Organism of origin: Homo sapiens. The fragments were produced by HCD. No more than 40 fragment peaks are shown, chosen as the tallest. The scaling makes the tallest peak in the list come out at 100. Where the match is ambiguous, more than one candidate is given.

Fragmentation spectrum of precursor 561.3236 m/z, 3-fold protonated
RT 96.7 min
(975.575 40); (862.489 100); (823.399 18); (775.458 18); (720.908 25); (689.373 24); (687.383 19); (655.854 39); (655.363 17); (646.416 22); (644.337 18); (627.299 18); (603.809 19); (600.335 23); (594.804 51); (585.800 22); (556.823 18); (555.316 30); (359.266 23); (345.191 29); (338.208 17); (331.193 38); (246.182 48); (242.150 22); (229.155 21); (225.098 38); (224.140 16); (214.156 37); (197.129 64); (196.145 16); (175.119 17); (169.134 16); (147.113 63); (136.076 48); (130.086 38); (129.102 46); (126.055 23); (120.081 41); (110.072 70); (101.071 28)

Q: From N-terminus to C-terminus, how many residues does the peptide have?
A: Length: 15 residues.

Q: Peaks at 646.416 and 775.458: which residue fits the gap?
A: Peak-to-peak difference 129.042; matches glutamate (E), residue mass 129.043.

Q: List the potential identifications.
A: QLLQSHISETSVIVK (0.99)

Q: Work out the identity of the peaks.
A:
mz,ion
862.49,y8+
110.07,imm. H
147.11,y1+
246.18,y2+
129.10,y1-H2O+
975.58,y9+
655.85,y12-NH3++
130.09,y1-NH3+
225.10,int. SH
214.16,a2+
555.32,p-H2O+++
345.19,b6-H2O++
101.07,a1+
720.91,y13++
689.37,b6-H2O+
359.27,y3+
600.34,y11++
242.15,b2+
646.42,y6+
229.16,y2-NH3+
603.81,b11-H2O++
556.82,y10++
775.46,y7+
655.36,y12-H2O++
338.21,b3-NH3+
224.14,b2-H2O+

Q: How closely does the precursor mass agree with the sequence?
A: We calculate m/z 561.3210, so the error is +4.7 ppm.